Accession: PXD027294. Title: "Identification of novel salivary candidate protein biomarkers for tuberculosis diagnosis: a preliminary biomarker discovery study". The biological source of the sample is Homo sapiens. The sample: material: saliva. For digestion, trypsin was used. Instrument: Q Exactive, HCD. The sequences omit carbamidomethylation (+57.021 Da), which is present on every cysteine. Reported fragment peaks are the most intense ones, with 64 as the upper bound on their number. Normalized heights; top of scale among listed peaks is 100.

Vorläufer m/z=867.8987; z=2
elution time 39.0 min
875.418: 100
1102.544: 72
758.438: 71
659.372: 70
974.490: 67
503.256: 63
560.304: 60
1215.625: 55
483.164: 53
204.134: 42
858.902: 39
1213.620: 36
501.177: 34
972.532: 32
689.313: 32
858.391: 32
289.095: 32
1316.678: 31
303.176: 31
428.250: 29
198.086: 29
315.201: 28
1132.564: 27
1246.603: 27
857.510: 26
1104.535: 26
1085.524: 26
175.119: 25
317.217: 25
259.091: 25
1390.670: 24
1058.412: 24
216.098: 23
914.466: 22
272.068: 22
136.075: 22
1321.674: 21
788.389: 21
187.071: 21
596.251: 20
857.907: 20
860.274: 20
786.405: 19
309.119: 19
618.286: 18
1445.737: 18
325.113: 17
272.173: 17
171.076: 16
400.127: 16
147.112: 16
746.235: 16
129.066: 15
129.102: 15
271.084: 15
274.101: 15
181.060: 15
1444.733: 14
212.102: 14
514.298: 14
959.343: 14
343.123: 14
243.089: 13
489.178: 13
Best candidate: QSSGENCDVVVNT(fo)LGK, fairly confident
Mods: formylation on T13; Calculated mass: 1733.7890 Da; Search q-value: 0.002; Protein match: Polymeric immunoglobulin receptor (PIGR, P01833); Location: 273-288; Order not shown by the fragments: Q1-S2, S3-E5, N12-T13
Interpreted peaks: y1-H2O at 129.102, y1 at 147.112, b2-H2O at 198.086, y2 at 204.134, b2 at 216.098, internal-SGE at 274.101, y3 at 317.217, b4-NH3 at 343.123, y4-H2O at 428.250, internal-NCDV at 489.178, y5 at 560.304, y6 at 659.372, b7-NH3 at 746.235, y7 at 758.438, y8 at 857.510, p-H2O++ at 858.902, b8-H2O at 860.274, b9-H2O at 959.343, y9 at 972.532, b10-H2O at 1058.412, y10 at 1132.564, y11 at 1246.603